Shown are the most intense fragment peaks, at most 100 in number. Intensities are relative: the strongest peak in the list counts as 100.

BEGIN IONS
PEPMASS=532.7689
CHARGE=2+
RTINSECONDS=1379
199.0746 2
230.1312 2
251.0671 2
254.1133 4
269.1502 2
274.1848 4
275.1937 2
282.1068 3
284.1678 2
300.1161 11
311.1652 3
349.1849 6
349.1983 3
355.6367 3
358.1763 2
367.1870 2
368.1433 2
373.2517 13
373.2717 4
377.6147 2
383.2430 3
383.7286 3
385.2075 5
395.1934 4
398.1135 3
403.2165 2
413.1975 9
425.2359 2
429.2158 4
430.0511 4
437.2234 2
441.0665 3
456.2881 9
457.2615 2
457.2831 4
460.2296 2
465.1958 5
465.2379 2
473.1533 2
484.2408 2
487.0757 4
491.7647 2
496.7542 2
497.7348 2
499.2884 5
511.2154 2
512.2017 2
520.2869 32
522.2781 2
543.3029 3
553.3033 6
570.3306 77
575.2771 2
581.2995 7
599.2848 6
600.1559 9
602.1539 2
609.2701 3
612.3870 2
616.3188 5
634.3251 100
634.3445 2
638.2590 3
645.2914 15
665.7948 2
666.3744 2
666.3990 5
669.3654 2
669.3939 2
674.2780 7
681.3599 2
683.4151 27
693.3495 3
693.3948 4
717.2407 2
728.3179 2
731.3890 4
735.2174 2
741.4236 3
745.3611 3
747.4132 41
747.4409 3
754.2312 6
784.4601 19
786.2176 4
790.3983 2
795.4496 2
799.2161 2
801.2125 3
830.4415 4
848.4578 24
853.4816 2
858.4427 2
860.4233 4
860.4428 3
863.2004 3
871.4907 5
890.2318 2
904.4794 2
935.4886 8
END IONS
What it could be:
1. ESTLNM(ox)VVR (near certain, 99%)
Modifications: oxidation on M6; Formula: C43H77N13O16S; Explained intensity: 60%; Backbone bonds with an ion: 7 of 8; Neutral mass: 1063.523 Da; Stretches of unproven order: V8-R9
Ions assigned: {"y2": 274.18, "b3-H2O": 300.12, "y3": 373.25, "b4-H2O": 413.20, "y4-CH4SO": 456.29, "y4": 520.29, "y5-CH4SO": 570.33, "y5": 634.33, "b6-H2O": 674.28, "y6-CH4SO": 683.42, "y6": 747.41, "y7-CH4SO": 784.46, "y7-H2O": 830.44, "y7": 848.46, "y8-CH4SO": 871.49, "y8": 935.49}

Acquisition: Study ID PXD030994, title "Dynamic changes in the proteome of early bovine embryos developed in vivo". Material from Bos taurus was analysed. The protein sample was treated with trypsin for digestion. The instrument used was timsTOF Pro.